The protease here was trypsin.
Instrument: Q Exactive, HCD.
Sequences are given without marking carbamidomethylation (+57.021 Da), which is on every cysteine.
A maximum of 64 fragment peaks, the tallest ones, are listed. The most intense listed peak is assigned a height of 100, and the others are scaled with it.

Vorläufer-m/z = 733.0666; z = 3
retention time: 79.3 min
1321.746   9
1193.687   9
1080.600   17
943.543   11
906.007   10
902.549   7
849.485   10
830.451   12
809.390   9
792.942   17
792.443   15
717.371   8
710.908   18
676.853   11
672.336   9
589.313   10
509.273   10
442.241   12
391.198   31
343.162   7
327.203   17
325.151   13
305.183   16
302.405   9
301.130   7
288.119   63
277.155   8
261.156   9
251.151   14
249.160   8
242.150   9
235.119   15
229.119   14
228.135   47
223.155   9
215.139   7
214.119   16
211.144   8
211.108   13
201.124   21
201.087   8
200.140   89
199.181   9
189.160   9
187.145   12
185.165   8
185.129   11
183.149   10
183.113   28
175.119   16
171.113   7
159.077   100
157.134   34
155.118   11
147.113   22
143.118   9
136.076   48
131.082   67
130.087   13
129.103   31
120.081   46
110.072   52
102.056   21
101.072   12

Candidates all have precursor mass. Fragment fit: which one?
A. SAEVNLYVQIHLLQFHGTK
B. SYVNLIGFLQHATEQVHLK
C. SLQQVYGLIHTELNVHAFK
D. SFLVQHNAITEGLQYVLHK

The answer is A. Matched b and y ions by option: 15 for A, 1 for B, 3 for C and 1 for D.

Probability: 99%
Labelled peaks: 101.072 imm(Q) | 102.056 imm(E) | 110.072 imm(H) | 120.081 imm(F) | 129.103 y1-H2O | 130.087 y1-NH3 | 131.082 a2 | 136.076 imm(Y) | 147.113 y1 | 159.077 b2 | 200.140 internal-NL-CO | 201.087 internal-AE | 201.124 internal-EV-CO | 211.108 internal-EV-H2O | 214.119 internal-VN | 223.155 internal-IH-CO | 228.135 internal-NL | 229.119 internal-EV | 242.150 internal-QI | 249.160 internal-LY-CO | 251.151 internal-IH | 277.155 internal-LY | 288.119 b3 | 305.183 y3 | 325.151 internal-EVN-H2O | 327.203 internal-VNL | 343.162 internal-EVN | 391.198 internal-NLY | 442.241 y4 | 589.313 y5 | 710.908 y12²⁺ | 717.371 y6 | 792.443 y13²⁺ | 792.942 y13²⁺ iso1 | 830.451 y7 | 906.007 y15²⁺ | 943.543 y8 | 1080.600 y9 | 1193.687 y10 | 1321.746 y11